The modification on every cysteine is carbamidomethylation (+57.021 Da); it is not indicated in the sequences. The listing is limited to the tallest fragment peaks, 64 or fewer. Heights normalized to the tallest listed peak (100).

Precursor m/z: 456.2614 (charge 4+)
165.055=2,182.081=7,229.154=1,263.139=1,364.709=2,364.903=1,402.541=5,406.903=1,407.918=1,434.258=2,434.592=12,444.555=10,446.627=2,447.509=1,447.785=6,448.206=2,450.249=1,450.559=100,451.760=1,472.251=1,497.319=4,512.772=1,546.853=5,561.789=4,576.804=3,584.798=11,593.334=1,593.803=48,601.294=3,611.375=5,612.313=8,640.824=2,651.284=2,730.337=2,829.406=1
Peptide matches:
- RLDSEEVVPGRRPKAL (confidence 0.90)
PTMs: none | Chemical formula: C78H136N26O24 | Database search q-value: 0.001 | Residues the ladder does not order: R1-S4, P9-L16
Peak assignments: 364.903 y10(3+), 407.918 y11(3+), 447.785 y8(2+), 451.760 p-H2O(4+), 472.251 b4, 497.319 y9(2+), 546.853 y10(2+), 601.294 b5, 611.375 y11(2+), 730.337 b6, 829.406 b7

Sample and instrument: Derived from Chlamydomonas reinhardtii. Sample details: run type: fraction series; strain: UTEX 90; material: whole-cell native extract; treatment: DSSO crosslinking (0.5 mM, 1 hour); extract: size exclusion chromatography fraction of native extract; fraction: SEC fraction 15. enzyme=chymotrypsin. For these measurements the instrument was Orbitrap Fusion Lumos and fragmentation was done by CID.